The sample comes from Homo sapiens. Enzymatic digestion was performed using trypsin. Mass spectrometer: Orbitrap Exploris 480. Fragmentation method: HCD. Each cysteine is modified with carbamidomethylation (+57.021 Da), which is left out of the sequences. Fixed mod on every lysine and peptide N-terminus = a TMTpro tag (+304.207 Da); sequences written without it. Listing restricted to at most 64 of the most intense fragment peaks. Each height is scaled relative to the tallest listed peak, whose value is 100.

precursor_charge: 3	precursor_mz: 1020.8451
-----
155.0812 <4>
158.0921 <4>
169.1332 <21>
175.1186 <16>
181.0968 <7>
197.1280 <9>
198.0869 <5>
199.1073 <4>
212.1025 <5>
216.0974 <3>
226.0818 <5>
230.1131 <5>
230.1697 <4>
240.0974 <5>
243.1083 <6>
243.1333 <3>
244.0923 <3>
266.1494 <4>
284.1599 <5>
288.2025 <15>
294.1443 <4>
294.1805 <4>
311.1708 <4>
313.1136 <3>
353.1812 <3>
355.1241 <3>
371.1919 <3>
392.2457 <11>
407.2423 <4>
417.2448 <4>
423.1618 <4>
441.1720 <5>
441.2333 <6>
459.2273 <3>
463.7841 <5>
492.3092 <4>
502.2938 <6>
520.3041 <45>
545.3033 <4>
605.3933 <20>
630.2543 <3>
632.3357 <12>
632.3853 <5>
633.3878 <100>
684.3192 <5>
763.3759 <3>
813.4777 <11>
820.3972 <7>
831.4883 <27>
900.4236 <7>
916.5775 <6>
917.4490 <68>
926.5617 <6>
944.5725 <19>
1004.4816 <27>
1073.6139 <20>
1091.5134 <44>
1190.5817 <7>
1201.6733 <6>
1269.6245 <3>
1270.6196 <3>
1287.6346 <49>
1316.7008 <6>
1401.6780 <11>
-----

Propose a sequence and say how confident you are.
SQLPTLEQDGGTQNPVSSPGMSQELR [0.99]

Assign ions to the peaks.
int. PG: 155.0812
y1-17: 158.0921
int. PV-28: 169.1332
y1: 175.1186
int. PT-18: 181.0968
int. PV: 197.1280
int. SQ-18: 198.0869
int. PT: 199.1073
int. NP: 212.1025
int. SQ: 216.0974
int. TQ: 230.1131
int. QN: 243.1083
int. LE: 243.1333
int. QD: 244.0923
int. PVS-18: 266.1494
int. PVS: 284.1599
y2: 288.2025
int. NPV: 311.1708
int. LEQ-18: 353.1812
int. LEQ: 371.1919
b1: 392.2457
y3: 417.2448
int. PTLE: 441.2333
y8^2: 459.2273
a2: 492.3092
b2-18: 502.2938
b2: 520.3041
y4: 545.3033
a3: 605.3933
int. PGMSQE: 630.2543
y5: 632.3357
b3: 633.3878
int. PTLEQD: 684.3192
y6: 763.3759
b5-18: 813.4777
y7: 820.3972
b5: 831.4883
y8-17: 900.4236
a6: 916.5775
y8: 917.4490
b6-18: 926.5617
b6: 944.5725
y9: 1004.4816
b7: 1073.6139
y10: 1091.5134
y11: 1190.5817
b8: 1201.6733
y12-18: 1269.6245
y12-18 M+1: 1270.6196
y12: 1287.6346
b9: 1316.7008
y13: 1401.6780

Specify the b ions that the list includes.
b1, b2, b3, b5, b6, b7, b8 and b9.

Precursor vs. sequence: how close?
The error is -0.6 ppm relative to the theoretical m/z of 1020.8458.

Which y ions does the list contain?
y1, y2, y3, y4, y5, y6, y7, y8, y9, y10, y11, y12 and y13.